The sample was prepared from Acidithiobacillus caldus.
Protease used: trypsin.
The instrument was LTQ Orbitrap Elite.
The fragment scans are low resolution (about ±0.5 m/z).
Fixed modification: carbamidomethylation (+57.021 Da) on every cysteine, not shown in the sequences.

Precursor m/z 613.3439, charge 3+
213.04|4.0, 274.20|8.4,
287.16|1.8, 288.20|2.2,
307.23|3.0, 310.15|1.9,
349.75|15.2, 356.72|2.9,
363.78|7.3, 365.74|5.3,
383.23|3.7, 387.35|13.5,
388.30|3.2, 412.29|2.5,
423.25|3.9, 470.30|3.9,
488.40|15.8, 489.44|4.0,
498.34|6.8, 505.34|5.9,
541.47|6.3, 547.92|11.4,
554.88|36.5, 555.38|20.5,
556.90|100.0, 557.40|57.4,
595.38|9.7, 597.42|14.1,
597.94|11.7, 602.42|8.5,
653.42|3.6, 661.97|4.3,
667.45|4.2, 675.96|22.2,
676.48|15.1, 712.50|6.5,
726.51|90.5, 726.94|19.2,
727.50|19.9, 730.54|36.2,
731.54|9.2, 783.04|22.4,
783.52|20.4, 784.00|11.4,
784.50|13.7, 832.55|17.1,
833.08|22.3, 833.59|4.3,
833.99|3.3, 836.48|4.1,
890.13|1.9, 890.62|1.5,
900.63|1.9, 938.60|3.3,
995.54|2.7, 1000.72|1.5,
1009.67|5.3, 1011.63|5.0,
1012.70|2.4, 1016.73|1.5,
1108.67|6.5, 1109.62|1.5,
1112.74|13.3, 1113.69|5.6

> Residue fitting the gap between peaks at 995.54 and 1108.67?
Between the peaks lies a gap of 113.13, matching leucine or isoleucine (L/I), for which the residue mass is 113.08.

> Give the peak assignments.
y10 2+ at 556.90, b6 or b13 2+ at 726.51, b10 2+ at 554.88, y6 at 730.54, b14 2+ at 783.04, b12 2+ at 675.96, b15 2+ at 832.55, y4 at 488.40, y3 at 387.35, y10 at 1112.74, y10-H2O 2+ at 547.92, b5-H2O at 595.38, y6 M+1 at 731.54, b11-H2O 2+ at 602.42, y2 at 274.20, b6 2+ at 363.78, y6-H2O at 712.50, b10 at 1108.67, y10 M+1 at 1113.69, y12 2+ at 661.97, b3-H2O at 383.23, b8 at 938.60, y3 M+1 at 388.30, b5 2+ at 307.23, b9 at 995.54, b7 2+ at 412.29, y8 at 900.63, b10 M+1 at 1109.62

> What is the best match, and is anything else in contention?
{"FRPDPLPDGLLETIVR": 0.99}